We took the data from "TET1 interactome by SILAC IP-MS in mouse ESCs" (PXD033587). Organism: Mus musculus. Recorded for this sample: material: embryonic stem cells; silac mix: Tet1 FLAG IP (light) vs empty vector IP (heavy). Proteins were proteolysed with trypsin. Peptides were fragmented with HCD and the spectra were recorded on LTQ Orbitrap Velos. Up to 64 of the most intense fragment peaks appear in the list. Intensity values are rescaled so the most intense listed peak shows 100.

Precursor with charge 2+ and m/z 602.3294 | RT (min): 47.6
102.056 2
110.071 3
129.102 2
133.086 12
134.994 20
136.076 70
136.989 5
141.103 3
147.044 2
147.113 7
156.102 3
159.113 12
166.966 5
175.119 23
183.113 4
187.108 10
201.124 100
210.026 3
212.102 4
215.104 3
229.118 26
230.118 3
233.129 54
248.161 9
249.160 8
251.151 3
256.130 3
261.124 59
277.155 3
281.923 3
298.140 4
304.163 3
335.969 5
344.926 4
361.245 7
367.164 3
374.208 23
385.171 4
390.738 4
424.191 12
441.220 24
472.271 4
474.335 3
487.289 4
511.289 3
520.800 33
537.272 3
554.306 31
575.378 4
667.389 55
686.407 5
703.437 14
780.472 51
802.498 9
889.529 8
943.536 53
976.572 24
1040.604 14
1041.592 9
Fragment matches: y1 +R = 175.119, y2 +E = 304.163, y3 +H = 441.220, y4 +L = 554.306, y5 +L = 667.389, y6 +L = 780.472, y6^2+ = 390.738, y7 +Y = 943.536, y7^2+ = 472.271, y8 +P = 1040.604, y8^2+ = 520.800, b2 +YP = 261.124, b3 +Y = 424.191, b4 +L = 537.272, a2 = 233.129, internal YL-28 = 249.160, internal LH = 251.151, internal YL = 277.155, internal PYL = 374.208, internal PYLL = 487.289, E immonium = 102.056, H immonium = 110.071, Y immonium = 136.076
Proposed peptide: YPYLLLHER
How sure: confident, 99%
Modifications: none; Molecular formula: C58H86N14O14; Calculated mass: 1202.6448 Da; Error: -0.5 ppm; Intensity explained: 61%; Cleavages seen: 8 of 8; Protein: Probable helicase senataxin (Setx, A2AKX3); Protein positions: 120-128; Taxon: Mus musculus; Order not shown by the fragments: none